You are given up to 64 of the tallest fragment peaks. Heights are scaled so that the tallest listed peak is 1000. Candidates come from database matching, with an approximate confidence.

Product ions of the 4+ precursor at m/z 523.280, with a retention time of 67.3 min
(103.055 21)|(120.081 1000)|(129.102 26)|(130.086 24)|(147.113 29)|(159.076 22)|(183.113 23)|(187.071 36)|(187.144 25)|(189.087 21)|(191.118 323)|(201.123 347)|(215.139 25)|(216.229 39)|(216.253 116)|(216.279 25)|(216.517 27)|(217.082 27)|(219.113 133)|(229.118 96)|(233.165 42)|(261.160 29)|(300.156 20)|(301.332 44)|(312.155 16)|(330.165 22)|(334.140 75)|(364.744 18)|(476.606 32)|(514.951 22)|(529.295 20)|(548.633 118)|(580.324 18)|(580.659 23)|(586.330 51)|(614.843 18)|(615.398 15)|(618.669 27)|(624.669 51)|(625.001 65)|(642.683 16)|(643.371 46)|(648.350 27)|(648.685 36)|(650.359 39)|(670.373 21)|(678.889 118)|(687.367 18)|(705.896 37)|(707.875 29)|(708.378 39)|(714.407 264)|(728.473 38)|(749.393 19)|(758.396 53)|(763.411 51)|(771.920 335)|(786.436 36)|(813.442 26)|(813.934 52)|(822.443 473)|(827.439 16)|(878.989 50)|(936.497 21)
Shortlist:
* FADLTDAASRNAELLRQAK, probability 99%
Molecular formula: C89H148N28O30 | Calculated monoisotopic mass: 2089.0916 Da | Explained intensity: 85% | Backbone bonds with an ion: 11 of 18 | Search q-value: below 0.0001 | Source protein: Glial fibrillary acidic protein (Gfap, P03995) | Precursor neutral mass: 2089.091 Da | Order not shown by the fragments: S9-E13, L15-A18
What each peak is:
  120.081 imm(F)
  129.102 y1-H2O
  130.086 y1-NH3
  147.113 y1
  159.076 int(AS)
  187.071 int(AD)
  187.144 int(LT-CO)
  189.087 int(TD-CO)
  191.118 a2
  201.123 y2-NH3
  215.139 int(LT)
  217.082 int(TD)
  219.113 b2
  229.118 int(DL)
  300.156 int(ADL)
  312.155 int(DLT-H2O)
  330.165 int(DLT)
  334.140 b3
  364.744 y6^2+
  476.606 y13^3+
  514.951 y14^3+
  548.633 y15^3+
  586.330 y16^3+
  615.398 y5
  624.669 y17^3+
  625.001 y17^3+ isotope
  643.371 y11^2+
  648.350 y18^3+
  648.685 y18^3+ isotope
  670.373 y12-NH3^2+
  678.889 y12^2+
  705.896 y13-NH3^2+
  714.407 y13^2+
  728.473 y6
  763.411 y14-NH3^2+
  771.920 y14^2+
  813.442 y15-H2O^2+
  813.934 y15-NH3^2+
  822.443 y15^2+
  878.989 y16^2+
  936.497 y17^2+

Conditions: The sample was taken from Mus musculus. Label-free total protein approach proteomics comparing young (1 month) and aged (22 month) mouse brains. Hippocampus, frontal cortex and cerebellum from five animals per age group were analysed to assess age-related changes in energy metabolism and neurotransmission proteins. Conditions of this sample: strain: C57BL/10J; extract: SDS lysate, MED FASP LysC and trypsin digest. Protein cleavage by trypsin. Instrument: Q Exactive HF (fragmentation by HCD).